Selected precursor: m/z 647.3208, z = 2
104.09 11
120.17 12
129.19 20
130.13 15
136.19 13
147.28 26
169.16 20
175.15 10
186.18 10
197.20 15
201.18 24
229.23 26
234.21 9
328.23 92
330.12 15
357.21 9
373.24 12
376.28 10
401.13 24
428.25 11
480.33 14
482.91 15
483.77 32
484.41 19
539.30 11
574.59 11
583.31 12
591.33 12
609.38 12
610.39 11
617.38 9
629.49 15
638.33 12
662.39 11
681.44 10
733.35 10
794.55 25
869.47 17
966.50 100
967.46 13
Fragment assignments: y1-18 (129.19) | imm Y (136.19) | y1 (147.28) | a2 (201.18) | b2 (229.23) | y2 (234.21) | b3 (328.23) | y4 (376.28) | y10^2 (483.77) | y5 (539.30) | y6 (610.39) | precursor-18^2 (638.33) | y7 (681.44) | y9 (869.47) | y10 (966.50) | y10 isotope (967.46)
ID: MPVPGMAAYAASK - 0.99
Modified residues: none | Chemical formula: C57H92N14O16S2 | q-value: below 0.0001 | Measured neutral mass: 1292.627 Da

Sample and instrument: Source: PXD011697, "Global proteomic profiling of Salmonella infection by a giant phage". Biological source: Salmonella phage SPN3US. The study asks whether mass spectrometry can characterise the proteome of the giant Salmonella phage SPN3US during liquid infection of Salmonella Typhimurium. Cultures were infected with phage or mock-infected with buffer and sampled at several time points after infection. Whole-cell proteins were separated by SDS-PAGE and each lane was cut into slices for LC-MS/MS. Sample details: material: cells; medium: M9CA medium with glucose. Enzyme used for proteolysis: trypsin. Which instrument? Orbitrap Fusion Lumos. Fragment m/z values are accurate only to about 0.5.